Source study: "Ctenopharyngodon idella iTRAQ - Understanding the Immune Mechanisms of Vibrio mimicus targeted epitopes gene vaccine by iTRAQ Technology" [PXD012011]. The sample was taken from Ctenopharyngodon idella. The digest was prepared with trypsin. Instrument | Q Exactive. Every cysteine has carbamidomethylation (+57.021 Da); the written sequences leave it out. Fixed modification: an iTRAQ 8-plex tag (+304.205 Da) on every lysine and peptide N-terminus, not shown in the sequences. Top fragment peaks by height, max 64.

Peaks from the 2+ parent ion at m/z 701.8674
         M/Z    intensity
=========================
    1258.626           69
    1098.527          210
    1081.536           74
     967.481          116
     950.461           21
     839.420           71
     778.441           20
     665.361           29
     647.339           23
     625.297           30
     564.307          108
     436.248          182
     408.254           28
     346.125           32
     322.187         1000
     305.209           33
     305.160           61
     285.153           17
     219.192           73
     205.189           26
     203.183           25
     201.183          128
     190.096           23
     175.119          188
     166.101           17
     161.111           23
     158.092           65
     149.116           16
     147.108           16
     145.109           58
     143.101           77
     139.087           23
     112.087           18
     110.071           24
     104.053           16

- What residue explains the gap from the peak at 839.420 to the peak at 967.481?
  Measured gap 128.061 versus residue mass 128.059: a match to glutamine (Q).

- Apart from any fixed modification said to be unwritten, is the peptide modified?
  Negative.

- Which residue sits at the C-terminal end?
  Arginine (R)

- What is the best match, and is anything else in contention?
  MQTITSDFR
Estimated probability: 99%
Other contenders: -

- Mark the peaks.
  104.053 = imm(M), 112.087 = imm(R-NH3), 158.092 = y1-NH3, 175.119 = y1, 305.160 = y2-NH3, 305.209 = tag ion, 322.187 = y2, 408.254 = a1, 436.248 = b1, 564.307 = b2, 625.297 = y5, 647.339 = b3-H2O, 665.361 = b3, 778.441 = b4, 839.420 = y7, 950.461 = y8-NH3, 967.481 = y8, 1081.536 = b7

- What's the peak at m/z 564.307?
  That peak, m/z 564.307, is b2: the first 2 residues (MQ), charge 1+.